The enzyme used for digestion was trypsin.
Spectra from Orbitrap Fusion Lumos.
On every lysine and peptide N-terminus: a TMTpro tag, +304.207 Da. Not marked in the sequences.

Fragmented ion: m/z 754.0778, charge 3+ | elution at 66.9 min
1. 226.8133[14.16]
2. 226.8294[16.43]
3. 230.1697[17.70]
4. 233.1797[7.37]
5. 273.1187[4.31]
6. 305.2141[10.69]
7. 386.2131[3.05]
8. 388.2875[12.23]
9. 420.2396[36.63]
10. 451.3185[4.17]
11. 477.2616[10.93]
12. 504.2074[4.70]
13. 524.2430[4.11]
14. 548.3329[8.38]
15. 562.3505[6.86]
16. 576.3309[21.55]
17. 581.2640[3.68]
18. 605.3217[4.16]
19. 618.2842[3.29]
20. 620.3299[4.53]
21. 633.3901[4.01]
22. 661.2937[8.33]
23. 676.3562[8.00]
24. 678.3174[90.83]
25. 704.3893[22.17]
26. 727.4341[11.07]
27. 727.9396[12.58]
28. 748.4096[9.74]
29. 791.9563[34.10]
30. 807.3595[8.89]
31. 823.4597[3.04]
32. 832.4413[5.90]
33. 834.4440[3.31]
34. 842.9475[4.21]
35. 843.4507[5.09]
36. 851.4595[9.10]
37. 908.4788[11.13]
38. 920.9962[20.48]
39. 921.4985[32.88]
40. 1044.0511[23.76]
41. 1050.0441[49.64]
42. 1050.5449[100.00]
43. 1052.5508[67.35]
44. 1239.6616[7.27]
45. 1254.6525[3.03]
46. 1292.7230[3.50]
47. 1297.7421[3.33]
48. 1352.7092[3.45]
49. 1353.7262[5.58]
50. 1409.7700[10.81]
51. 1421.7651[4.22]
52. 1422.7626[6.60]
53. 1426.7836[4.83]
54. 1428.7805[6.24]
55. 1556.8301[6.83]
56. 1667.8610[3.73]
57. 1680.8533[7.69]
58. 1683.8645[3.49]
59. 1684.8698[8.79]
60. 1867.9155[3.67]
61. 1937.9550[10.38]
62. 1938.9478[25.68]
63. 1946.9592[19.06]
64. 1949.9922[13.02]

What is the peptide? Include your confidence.
DGVQFGLKEPGSFDR (very strong)

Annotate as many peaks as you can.
  678.3174 y6
  420.2396 b1
  791.9563 b9++
  921.4985 y14++ M+1
  704.3893 b4
  576.3309 b3
  920.9962 y14++
  727.9396 b8++ M+1
  908.4788 b6
  727.4341 b8++
  477.2616 b2
  1409.7700 y10
  305.2141 tag ion
  748.4096 precursor-NH3+++
  851.4595 b5
  807.3595 y7
  1684.8698 y12
  548.3329 a3
  661.2937 y6-NH3
  1239.6616 y8
  562.3505 internal KE
  1556.8301 y11
  843.4507 y12++ M+1
  504.2074 internal PGSFD
  620.3299 y8++
  273.1187 y2-NH3
  842.9475 y12++
  524.2430 y4
  1667.8610 y12-NH3
  581.2640 y5
  823.4597 a5

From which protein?
NOL1/NOP2/Sun domain family member 4 (Bd1019, Q6MP46), residues 163 to 177.

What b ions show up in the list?
b1, b2, b3, b4, b5, b6, b8 and b9.